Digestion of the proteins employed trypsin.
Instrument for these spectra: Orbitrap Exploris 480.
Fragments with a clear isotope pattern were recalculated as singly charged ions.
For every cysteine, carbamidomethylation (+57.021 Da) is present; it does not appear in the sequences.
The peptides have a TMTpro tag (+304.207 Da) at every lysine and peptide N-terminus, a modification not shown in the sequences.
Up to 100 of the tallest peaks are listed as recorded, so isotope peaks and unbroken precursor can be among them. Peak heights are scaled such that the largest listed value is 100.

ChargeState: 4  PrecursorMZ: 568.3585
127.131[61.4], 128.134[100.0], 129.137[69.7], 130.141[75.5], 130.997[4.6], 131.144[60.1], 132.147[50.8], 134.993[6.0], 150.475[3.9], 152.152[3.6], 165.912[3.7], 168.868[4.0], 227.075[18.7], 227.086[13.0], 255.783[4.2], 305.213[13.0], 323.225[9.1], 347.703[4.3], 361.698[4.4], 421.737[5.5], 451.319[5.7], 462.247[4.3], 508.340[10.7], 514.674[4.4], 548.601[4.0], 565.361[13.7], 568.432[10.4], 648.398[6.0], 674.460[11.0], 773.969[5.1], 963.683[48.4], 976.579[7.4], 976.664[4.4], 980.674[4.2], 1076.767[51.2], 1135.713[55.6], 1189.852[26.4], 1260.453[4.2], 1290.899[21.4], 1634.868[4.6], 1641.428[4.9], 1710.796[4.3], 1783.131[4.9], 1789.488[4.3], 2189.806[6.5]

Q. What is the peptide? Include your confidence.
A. KLLLITGPNM[Oxidation]GGK
Probability: 99%

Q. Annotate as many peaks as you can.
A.
y1: 451.319
y2: 508.340
y3: 565.361
y6++: 462.247
b3: 963.683
b4: 1076.767
b5: 1189.852
b6: 1290.899
b7++: 674.460
y4-CH4SO: 648.398
precursor++: 1135.713
cleaved tag: 305.213
reporter: 127.131
reporter: 128.134
reporter: 129.137
reporter: 130.141
reporter: 131.144
reporter: 132.147